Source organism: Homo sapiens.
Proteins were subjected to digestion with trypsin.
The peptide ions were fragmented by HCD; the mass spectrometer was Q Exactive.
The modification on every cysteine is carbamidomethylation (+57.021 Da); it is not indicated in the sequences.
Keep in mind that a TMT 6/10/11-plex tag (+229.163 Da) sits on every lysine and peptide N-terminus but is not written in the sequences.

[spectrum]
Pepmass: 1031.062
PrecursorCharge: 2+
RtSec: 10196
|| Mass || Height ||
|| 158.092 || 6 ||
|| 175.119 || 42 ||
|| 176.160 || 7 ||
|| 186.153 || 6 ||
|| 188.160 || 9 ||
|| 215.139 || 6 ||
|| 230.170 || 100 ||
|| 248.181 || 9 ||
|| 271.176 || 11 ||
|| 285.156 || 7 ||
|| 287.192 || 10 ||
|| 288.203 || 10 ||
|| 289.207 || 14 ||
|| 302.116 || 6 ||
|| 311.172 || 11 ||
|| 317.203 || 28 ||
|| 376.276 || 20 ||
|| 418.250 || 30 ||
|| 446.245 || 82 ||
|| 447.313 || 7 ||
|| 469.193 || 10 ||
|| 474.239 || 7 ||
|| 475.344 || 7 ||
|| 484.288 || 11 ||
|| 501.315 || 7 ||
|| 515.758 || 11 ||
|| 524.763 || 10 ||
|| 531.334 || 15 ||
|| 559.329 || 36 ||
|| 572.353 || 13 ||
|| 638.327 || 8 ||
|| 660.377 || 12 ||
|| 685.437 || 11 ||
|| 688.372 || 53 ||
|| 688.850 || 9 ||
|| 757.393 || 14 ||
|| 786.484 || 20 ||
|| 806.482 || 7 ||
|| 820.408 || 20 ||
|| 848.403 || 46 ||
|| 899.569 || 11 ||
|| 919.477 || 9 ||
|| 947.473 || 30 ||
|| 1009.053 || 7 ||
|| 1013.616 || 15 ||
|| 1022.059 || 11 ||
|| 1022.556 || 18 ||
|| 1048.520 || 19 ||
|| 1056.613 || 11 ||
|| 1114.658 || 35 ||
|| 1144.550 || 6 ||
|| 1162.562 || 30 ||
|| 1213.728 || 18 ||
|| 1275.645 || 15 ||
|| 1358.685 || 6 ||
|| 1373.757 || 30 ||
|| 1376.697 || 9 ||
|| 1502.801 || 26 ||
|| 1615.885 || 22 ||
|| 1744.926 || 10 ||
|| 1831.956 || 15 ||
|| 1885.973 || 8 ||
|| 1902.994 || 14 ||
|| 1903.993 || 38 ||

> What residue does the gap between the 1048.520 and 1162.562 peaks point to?
For a gap of 114.042, the match is asparagine (N), with residue mass 114.043.

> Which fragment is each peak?
158.092 (y1-NH3), 175.119 (y1), 215.139 (int IT), 230.170 (intact tag), 271.176 (y2-NH3), 285.156 (int ANV), 288.203 (y2), 289.207 (a1), 317.203 (b1), 418.250 (a2), 446.245 (b2), 484.288 (y4-NH3), 501.315 (y4), 531.334 (a3), 559.329 (b3), 572.353 (y5), 660.377 (a4), 685.437 (y6), 688.372 (b4), 786.484 (y7), 820.408 (a5), 848.403 (b5), 899.569 (y8), 919.477 (a6), 947.473 (b6), 1013.616 (y9), 1022.059 (precursor-H2O^2+), 1022.556 (precursor-NH3^2+), 1048.520 (b7), 1114.658 (y10), 1144.550 (b8-H2O), 1162.562 (b8), 1213.728 (y11), 1275.645 (b9), 1358.685 (b10-H2O), 1373.757 (y12), 1376.697 (b10), 1502.801 (y13), 1615.885 (y14), 1744.926 (y15)

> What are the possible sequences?
SELECVTNITLANVIR
Match confidence: 99%
Other possibilities: nothing close

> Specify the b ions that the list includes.
b1, b2, b3, b4, b5, b6, b7, b8, b9 and b10.

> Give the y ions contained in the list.
y1, y2, y4, y5, y6, y7, y8, y9, y10, y11, y12, y13, y14 and y15.

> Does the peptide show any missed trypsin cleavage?
It has none.